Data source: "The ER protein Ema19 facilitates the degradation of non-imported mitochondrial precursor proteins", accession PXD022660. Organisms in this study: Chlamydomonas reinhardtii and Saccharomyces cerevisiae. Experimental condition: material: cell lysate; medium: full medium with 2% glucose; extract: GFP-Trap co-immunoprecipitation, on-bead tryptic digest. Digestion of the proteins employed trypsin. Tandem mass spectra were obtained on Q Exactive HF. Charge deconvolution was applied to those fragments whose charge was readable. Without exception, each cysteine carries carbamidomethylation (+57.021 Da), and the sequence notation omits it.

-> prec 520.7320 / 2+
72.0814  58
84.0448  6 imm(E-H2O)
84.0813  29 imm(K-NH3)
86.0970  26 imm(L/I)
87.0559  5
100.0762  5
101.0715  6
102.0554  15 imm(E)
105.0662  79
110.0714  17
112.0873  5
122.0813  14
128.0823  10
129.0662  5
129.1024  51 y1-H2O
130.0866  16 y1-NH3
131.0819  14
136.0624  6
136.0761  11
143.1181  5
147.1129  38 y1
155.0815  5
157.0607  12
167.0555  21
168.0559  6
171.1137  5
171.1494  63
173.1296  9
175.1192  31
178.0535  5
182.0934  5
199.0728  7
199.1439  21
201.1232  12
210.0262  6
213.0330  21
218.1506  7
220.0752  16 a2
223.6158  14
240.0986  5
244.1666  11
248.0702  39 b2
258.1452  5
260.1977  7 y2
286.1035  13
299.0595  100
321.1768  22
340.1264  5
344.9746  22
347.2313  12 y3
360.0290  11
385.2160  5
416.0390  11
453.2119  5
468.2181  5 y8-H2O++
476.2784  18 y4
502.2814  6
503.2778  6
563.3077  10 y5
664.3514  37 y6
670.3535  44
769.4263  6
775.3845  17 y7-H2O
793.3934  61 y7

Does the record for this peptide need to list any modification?
Modifications to report: none.

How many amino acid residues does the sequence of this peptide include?
The peptide is 9 residues long.

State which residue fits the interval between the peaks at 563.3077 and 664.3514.
The spacing comes out at 101.0437. That corresponds to threonine (T), residue mass 101.0477.

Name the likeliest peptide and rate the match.
SCETSESLK
Confidence in the match: 0.99
Other candidates: none

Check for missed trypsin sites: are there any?
The peptide contains none.

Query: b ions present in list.
b2.